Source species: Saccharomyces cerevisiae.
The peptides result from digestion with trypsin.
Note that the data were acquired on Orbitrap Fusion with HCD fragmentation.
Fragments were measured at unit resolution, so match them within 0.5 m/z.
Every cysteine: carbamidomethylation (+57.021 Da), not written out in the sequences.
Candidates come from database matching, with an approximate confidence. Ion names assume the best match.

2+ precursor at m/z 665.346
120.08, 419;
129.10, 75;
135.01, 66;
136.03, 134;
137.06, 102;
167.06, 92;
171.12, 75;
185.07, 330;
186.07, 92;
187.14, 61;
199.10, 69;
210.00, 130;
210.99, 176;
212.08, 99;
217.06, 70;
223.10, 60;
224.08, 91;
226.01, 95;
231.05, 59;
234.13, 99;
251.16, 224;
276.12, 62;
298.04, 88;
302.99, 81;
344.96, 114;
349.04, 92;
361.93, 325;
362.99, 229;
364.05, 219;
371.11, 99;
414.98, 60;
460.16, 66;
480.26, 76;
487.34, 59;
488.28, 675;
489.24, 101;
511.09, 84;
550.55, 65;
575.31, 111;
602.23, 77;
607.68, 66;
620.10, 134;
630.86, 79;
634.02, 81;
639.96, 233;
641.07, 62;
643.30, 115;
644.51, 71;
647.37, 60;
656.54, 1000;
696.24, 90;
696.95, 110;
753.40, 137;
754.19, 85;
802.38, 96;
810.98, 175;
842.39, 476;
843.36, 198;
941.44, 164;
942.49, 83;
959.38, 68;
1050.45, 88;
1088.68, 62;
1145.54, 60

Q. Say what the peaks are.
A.
185.07 y1 +R[Label:13C(6)15N(4)]
488.28 y4 +VFG
1050.45 y9
842.39 b7
941.44 b8 +V
1088.68 b9 +F
167.06 y1-H2O
224.08 y2-H2O
371.11 y3-H2O
656.54 parent-H2O++
120.08 Imm-F
489.24 y4 isotope
843.36 b7 isotope
942.49 b8 isotope

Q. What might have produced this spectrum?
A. R[Label:13C(6)15N(4)]ICVSTDVFGR[Label:13C(6)15N(4)]
P(correct): 0.98

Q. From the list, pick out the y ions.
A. y1, y4 and y9.

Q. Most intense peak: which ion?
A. The peak at m/z 656.54 comes from parent-H2O++, that is, the whole peptide after loss of water.

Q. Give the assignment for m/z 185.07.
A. Ion: y1. m/z: 185.07. Corresponds to the last residue (R), charge 1+.

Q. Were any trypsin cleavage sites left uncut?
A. None.